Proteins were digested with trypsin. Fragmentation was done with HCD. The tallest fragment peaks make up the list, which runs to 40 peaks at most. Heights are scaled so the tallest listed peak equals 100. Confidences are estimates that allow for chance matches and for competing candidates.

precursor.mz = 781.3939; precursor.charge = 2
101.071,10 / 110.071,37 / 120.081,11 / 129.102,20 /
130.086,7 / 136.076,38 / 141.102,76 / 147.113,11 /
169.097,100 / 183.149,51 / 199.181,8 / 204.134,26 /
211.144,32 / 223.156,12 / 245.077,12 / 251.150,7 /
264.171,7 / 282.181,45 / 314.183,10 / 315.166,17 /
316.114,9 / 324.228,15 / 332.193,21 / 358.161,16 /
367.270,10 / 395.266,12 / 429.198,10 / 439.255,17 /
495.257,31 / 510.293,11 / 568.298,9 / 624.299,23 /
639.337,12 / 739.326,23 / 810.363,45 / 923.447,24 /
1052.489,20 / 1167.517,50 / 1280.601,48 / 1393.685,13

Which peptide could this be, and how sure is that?
APILDEIADEYQGK - 99%

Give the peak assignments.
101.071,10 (immonium Q) / 110.071,37 (?) / 120.081,11 (?) / 129.102,20 (y1-H2O) /
130.086,7 (y1-NH3) / 136.076,38 (immonium Y) / 141.102,76 (a2) / 147.113,11 (y1) /
169.097,100 (b2) / 183.149,51 (internal PI-CO) / 199.181,8 (?) / 204.134,26 (y2) /
211.144,32 (internal PI) / 223.156,12 (?) / 245.077,12 (internal DE) / 251.150,7 (?) /
264.171,7 (b3-H2O) / 282.181,45 (b3) / 314.183,10 (y3-H2O) / 315.166,17 (y3-NH3) /
316.114,9 (internal ADE) / 324.228,15 (internal PIL) / 332.193,21 (y3) / 358.161,16 (internal LDE) /
367.270,10 (a4) / 395.266,12 (b4) / 429.198,10 (internal DEIA) / 439.255,17 (internal PILD) /
495.257,31 (y4) / 510.293,11 (b5) / 568.298,9 (internal PILDE) / 624.299,23 (y5) /
639.337,12 (b6) / 739.326,23 (y6) / 810.363,45 (y7) / 923.447,24 (y8) /
1052.489,20 (y9) / 1167.517,50 (y10) / 1280.601,48 (y11) / 1393.685,13 (y12)

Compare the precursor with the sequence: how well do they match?
The computed m/z is 781.3909; the error is therefore +3.9 ppm.

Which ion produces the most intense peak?
The annotation at m/z 169.097 is b2, which stands for the first 2 residues (AP), charge 1+.